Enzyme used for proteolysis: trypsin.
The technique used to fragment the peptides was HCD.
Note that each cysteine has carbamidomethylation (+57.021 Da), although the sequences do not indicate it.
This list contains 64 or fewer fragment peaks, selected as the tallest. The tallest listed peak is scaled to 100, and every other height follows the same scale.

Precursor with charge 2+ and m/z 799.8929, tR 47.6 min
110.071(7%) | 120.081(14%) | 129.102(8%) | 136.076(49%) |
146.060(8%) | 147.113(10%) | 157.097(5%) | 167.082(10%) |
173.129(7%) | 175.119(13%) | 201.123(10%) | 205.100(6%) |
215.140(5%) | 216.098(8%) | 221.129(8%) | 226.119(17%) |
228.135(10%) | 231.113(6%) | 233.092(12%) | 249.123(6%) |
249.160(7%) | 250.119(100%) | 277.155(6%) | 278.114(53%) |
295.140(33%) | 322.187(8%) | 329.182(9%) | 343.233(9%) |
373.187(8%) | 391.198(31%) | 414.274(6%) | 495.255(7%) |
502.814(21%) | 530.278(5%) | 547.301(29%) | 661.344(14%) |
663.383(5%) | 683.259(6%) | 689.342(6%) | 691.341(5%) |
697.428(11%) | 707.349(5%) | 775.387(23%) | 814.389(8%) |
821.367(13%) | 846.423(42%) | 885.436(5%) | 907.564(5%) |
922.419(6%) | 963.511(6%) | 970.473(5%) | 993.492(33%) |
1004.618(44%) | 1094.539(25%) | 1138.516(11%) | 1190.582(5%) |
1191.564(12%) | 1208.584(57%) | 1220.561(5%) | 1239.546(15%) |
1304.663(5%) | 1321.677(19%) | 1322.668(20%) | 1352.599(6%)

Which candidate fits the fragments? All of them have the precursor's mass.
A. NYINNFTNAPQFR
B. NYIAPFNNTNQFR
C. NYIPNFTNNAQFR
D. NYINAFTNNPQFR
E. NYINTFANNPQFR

Answer: E
Matches (b and y ions) = 9 for A, 7 for B, 7 for C, 10 for D and 12 for E.

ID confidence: 0.99
Peaks accounted for: 120.081 is immonium F, 136.076 is immonium Y, 175.119 is y1, 216.098 is int. NT, 221.129 is int. TF-CO, 226.119 is int. PQ, 228.135 is int. IN, 231.113 is int. TF-H2O, 249.123 is int. TF, 249.160 is int. YI-CO, 250.119 is a2, 277.155 is int. YI, 278.114 is b2, 322.187 is y2, 329.182 is int. INT, 373.187 is b3-H2O, 391.198 is b3, 530.278 is y4-NH3, 547.301 is y4, 661.344 is y5, 775.387 is y6, 846.423 is y7, 993.492 is y8, 1094.539 is y9, 1190.582 is y10-H2O, 1191.564 is y10-NH3, 1208.584 is y10, 1321.677 is y11